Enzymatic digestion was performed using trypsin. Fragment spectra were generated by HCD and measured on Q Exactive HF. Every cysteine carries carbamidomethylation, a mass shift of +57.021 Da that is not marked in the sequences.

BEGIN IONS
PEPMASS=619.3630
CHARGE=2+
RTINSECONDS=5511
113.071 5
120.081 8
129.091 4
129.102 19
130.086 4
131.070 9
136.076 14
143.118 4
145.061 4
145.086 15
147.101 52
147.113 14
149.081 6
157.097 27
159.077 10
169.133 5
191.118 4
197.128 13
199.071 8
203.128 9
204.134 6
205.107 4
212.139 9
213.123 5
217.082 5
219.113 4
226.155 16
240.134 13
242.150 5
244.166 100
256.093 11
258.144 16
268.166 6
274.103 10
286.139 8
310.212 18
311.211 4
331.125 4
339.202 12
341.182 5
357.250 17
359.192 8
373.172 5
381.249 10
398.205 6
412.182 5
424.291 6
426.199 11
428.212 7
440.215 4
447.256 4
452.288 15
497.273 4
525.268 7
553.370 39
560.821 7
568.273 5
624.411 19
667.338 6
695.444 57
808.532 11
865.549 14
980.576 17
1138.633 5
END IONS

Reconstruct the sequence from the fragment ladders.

The neutral mass calculated from the precursor m/z 619.3630 and charge 2+ is 1236.711 Da.

y fragments, read from the C-terminus, starting with one water and one proton (19.018):
y1 147.113: +128.095 = K
y2 244.166: +97.053 = P
y3 357.250: +113.084 = L/I
y5 553.370: +196.120 = a mass that would fit P + V
y6 624.411: +71.041 = A
y7 695.444: +71.033 = A
y8 808.532: +113.088 = L/I
y9 865.549: +57.017 = G
y10 980.576: +115.027 = possibly D
From: last y ion; to: whole peptide (MH+); difference: 257.14 = a mass that would fit E + K, or R + T

b series, read from the N-terminus, beginning at a proton (1.007):
b(n) 157.097: +156.090 = a mass that would fit R, or G + V
b(n) 258.144: +101.047 = T
b(n) 373.172: +115.028 = possibly D

So far the sequence reads [156.090]T[115.028]GLAA[196.120]LPK, with masses in place of the unread parts. Leu and Ile weigh the same, so both are written L.

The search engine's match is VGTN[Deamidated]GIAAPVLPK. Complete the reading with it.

156.090 = VG (calculated 156.090)
115.028 = N[Deamidated] (calculated 115.027)
196.120 = PV (calculated 196.121)
Its calculated mass is 1236.708 Da, and the precursor gives 1236.711.

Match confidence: 99%
Identified fragments: 129.10 a2, 130.09 y1-NH3, 147.11 y1, 157.10 b2, 159.08 internal-GT, 169.13 internal-PV-CO, 197.13 internal-PV, 199.07 internal-TN[Deamidated]-H2O, 217.08 internal-TN[Deamidated], 226.16 y2-H2O, 240.13 b3-H2O, 242.15 internal-GIA, 244.17 y2, 256.09 internal-GTN[Deamidated]-H2O, 258.14 b3, 268.17 internal-APV, 274.10 internal-GTN[Deamidated], 286.14 internal-N[Deamidated]GI, 310.21 internal-PVL, 331.13 internal-GTN[Deamidated]G, 339.20 internal-AAPV, 357.25 y3, 373.17 b4, 381.25 internal-APVL, 412.18 b5-H2O, 525.27 b6-H2O, 553.37 y5, 560.82 y12-H2O++, 624.41 y6, 667.34 b8-H2O, 695.44 y7, 808.53 y8, 865.55 y9, 980.58 y10